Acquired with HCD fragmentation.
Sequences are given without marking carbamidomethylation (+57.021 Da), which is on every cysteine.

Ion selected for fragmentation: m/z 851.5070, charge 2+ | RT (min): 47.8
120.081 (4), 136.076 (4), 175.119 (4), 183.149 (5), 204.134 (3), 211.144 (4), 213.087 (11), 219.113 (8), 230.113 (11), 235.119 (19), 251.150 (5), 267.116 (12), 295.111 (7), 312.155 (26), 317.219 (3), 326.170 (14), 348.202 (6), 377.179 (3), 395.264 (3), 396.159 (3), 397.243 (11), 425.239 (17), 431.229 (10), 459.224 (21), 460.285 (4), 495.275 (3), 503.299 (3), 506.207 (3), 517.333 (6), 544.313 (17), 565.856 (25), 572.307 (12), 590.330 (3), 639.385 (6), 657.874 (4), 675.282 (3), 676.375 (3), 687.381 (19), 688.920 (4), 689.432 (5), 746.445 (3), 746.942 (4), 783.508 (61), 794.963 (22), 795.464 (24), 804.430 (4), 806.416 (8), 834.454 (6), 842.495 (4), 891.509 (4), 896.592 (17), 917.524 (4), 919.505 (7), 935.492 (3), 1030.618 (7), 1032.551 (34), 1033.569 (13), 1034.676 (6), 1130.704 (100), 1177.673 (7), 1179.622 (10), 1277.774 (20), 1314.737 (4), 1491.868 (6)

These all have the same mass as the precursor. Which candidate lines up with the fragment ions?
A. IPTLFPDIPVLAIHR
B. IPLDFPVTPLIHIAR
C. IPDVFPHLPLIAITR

Answer: C (IPDVFPHLPLIAITR). The b and y ion matches total 6 for A, 5 for B and 18 for C.

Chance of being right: 99%
Explained peaks: 120.081 -> imm F | 175.119 -> y1 | 183.149 -> a2 | 211.144 -> b2 | 213.087 -> int PD | 235.119 -> int PH | 251.150 -> int HL | 312.155 -> int PDV | 326.170 -> b3 | 348.202 -> int PHL | 395.264 -> int PLIA | 397.243 -> a4 | 425.239 -> b4 | 459.224 -> int PDVF | 460.285 -> y4 | 495.275 -> int FPHL | 517.333 -> y9 2+ | 544.313 -> a5 | 565.856 -> y10 2+ | 572.307 -> b5 | 639.385 -> y11 2+ | 688.920 -> y12 2+ | 783.508 -> y7 | 794.963 -> y14 2+ | 795.464 -> y14 2+ isotope | 806.416 -> b7 | 842.495 -> precursor-H2O 2+ | 891.509 -> a8 | 896.592 -> y8 | 919.505 -> b8 | 1130.704 -> y10 | 1277.774 -> y11 | 1491.868 -> y13